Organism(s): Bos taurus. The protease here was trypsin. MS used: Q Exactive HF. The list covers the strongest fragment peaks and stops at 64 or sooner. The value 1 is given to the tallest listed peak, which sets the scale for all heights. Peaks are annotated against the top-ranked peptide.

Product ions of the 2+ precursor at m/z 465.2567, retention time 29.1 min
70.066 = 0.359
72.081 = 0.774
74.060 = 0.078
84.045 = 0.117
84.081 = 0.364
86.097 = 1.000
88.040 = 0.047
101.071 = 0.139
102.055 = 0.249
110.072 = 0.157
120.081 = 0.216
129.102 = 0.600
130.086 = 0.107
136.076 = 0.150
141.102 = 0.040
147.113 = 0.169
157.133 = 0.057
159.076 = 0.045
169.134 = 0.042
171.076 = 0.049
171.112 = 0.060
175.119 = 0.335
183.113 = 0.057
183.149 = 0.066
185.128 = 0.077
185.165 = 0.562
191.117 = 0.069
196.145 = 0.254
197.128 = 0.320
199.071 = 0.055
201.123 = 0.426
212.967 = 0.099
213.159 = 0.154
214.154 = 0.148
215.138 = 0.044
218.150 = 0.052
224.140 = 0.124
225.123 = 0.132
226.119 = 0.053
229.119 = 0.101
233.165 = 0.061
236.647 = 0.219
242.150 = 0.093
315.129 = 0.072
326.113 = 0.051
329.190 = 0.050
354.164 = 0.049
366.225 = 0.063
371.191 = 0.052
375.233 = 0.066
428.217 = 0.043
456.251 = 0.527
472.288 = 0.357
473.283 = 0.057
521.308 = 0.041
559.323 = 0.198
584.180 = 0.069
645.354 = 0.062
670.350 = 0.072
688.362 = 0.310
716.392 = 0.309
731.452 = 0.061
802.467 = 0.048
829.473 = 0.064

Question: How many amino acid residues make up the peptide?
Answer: 8 residues.

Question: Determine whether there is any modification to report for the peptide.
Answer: No, nothing to report.

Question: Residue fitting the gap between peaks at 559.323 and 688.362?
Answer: The separation is 129.039, consistent with glutamate (E) at residue mass 129.043.

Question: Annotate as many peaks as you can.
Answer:
Imm-P 70.066
Imm-E-H2O 84.045
Imm-L/I 86.097
a1+ 101.071
Imm-E 102.055
y1+ 175.119
a2+ 214.154
b2-H2O+ 224.140
b2-NH3+ 225.123
y4++ 236.647
b2+ 242.150
b3-NH3+ 354.164
b3+ 371.191
y3+ 375.233
precursor-H2O++ 456.251
y4+ 472.288
y5+ 559.323
y6-H2O+ 670.350
y6+ 688.362

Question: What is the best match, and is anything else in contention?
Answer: QLESPSLR
Chance of being right: 99%
Other contenders: none close

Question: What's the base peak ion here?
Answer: The m/z 86.097 peak is Imm-L/I, meaning the immonium ion of leucine or isoleucine.